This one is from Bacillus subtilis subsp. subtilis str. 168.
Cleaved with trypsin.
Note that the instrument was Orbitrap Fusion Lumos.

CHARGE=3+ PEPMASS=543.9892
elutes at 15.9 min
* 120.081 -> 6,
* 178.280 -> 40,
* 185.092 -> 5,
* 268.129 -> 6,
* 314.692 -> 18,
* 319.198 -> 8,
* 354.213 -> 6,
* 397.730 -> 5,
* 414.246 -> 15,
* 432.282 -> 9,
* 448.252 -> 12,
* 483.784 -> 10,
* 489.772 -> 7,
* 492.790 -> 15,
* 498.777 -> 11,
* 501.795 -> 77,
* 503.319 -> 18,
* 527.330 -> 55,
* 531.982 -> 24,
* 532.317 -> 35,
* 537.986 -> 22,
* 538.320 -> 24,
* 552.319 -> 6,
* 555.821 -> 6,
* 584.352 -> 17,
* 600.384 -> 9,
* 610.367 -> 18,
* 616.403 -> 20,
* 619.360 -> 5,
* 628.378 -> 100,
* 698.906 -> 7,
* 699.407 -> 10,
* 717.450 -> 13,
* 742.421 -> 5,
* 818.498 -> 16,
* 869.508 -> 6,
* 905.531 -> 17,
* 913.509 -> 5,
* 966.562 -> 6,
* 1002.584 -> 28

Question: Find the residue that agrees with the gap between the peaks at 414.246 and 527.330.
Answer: The spacing comes out at 113.084. That corresponds to leucine or isoleucine (L/I), residue mass 113.084.

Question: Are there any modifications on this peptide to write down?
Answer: None.

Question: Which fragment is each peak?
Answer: 319.198 -> y3, 432.282 -> y4, 503.319 -> y5, 616.403 -> y6, 717.450 -> y7, 818.498 -> y8, 905.531 -> y9, 1002.584 -> y10, 501.795 -> y10(2+), 552.319 -> y11(2+), 414.246 -> b4, 527.330 -> b5, 628.378 -> b6, 314.692 -> b6(2+), 913.509 -> b9, 742.421 -> b15(2+), 492.790 -> y10-H2O(2+), 120.081 -> b2-NH3(2+), 610.367 -> b6-H2O, 354.213 -> b7-H2O(2+), 397.730 -> b8-H2O(2+), 448.252 -> b9-H2O(2+), 498.777 -> b10-H2O(2+), 600.384 -> a6, 537.986 -> precursor-H2O(3+), 185.092 -> int. PS, 538.320 -> precursor-H2O(3+) isotope

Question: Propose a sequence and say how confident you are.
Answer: RVSALTPSTTLAITAK (high)

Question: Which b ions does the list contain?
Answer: b4, b5, b6, b9 and b15.

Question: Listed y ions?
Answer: y3, y4, y5, y6, y7, y8, y9, y10 and y11.